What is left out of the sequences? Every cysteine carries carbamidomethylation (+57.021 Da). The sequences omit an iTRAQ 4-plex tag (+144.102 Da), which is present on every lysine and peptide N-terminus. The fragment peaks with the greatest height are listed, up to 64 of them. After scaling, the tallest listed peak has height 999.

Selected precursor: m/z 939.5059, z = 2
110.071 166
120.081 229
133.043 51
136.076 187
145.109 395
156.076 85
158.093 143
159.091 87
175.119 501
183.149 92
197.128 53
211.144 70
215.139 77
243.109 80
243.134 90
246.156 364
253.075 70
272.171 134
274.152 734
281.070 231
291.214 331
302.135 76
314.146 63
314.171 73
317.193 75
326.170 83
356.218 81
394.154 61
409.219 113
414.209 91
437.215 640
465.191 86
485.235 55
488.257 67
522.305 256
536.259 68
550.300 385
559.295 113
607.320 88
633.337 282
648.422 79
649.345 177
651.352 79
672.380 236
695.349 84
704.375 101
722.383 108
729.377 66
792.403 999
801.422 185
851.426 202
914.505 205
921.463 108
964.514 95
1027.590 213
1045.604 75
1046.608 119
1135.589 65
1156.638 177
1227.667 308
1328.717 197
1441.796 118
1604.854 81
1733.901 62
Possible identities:
  EYLTAEILELAGNAAR, very high, 99%
Modifications: only the fixed ones; Precursor neutral mass: 1876.997 Da; Order not fixed by the main ion series: G12-N13
Ions assigned: imm. Y = 136.076, cleaved tag = 145.109, y1-NH3 = 158.093, y1 = 175.119, internal-LT-H2O = 197.128, internal-LT = 215.139, internal-AGN = 243.109, internal-EI = 243.134, y2 = 246.156, b1 = 274.152, internal-TAE = 302.135, internal-AGNA = 314.146, internal-AEI = 314.171, y3 = 317.193, internal-EIL = 356.218, a2 = 409.219, y4-NH3 = 414.209, b2 = 437.215, y5 = 488.257, a3 = 522.305, b3 = 550.300, y6 = 559.295, b4-H2O = 633.337, b4 = 651.352, y7 = 672.380, b5-H2O = 704.375, b5 = 722.383, y8 = 801.422, b6 = 851.426, y9 = 914.505, b7 = 964.514, y10 = 1027.590, y11 = 1156.638, y12 = 1227.667, y13 = 1328.717, y14 = 1441.796, y15 = 1604.854

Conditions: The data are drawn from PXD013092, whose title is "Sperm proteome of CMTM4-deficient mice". The sample was prepared from Mus musculus. Sample conditions: material: sperm; itraq mix: Cmtm4 knockout and wild type. The protease here was trypsin. Tandem mass spectra were obtained on Q Exactive.